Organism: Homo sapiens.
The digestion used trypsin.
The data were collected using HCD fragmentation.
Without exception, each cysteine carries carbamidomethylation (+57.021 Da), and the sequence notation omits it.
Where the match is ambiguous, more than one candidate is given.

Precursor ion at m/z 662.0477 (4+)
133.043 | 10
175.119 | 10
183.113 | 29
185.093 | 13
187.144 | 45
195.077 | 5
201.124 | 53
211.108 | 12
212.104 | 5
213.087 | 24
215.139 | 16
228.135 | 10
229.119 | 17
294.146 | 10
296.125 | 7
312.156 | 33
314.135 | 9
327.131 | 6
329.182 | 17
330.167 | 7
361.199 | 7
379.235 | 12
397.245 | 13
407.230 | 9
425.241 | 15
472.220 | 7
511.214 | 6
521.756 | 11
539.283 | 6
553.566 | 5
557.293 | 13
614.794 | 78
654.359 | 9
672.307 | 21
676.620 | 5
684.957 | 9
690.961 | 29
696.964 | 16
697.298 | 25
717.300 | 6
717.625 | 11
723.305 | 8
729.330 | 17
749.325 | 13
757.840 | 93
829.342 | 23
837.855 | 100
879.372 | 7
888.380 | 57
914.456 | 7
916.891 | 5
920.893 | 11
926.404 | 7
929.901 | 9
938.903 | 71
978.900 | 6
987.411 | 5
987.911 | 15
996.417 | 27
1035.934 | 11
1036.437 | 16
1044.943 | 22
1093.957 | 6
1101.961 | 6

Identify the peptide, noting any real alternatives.
1. EVTINPDTTCGNDWVCEHRWR [confident, 99%]

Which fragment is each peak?
* 175.119 = y1
* 361.199 = y2
* 472.220 = y6++
* 521.756 = y7++
* 614.794 = y8++
* 672.307 = y9++
* 729.330 = y10++
* 757.840 = y11++
* 837.855 = y12++
* 888.380 = y13++
* 938.903 = y14++
* 996.417 = y15++
* 1044.943 = y16++
* 696.964 = y16+++
* 1101.961 = y17++
* 229.119 = b2
* 330.167 = b3
* 557.293 = b5
* 926.404 = y6-NH3
* 749.325 = y11-NH3++
* 829.342 = y12-NH3++
* 879.372 = y13-H2O++
* 929.901 = y14-H2O++
* 987.411 = y15-H2O++
* 987.911 = y15-NH3++
* 1035.934 = y16-H2O++
* 1036.437 = y16-NH3++
* 211.108 = b2-H2O
* 312.156 = b3-H2O
* 425.241 = b4-H2O
* 539.283 = b5-H2O
* 201.124 = a2
* 185.093 = internal-PD-CO
* 187.144 = internal-TI-CO
* 212.104 = internal-NP
* 213.087 = internal-PD
* 215.139 = internal-TI
* 228.135 = internal-IN
* 296.125 = internal-PDT-H2O
* 314.135 = internal-PDT
* 327.131 = internal-NPD
* 329.182 = internal-TIN
* 133.043 = imm(C(cam))
* 697.298 = y16+++ M+1

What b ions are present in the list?
b2, b3 and b5.

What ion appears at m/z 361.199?
m/z 361.199 corresponds to y2, i.e. the last 2 residues (WR), charge 1+.

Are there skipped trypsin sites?
1: after R19.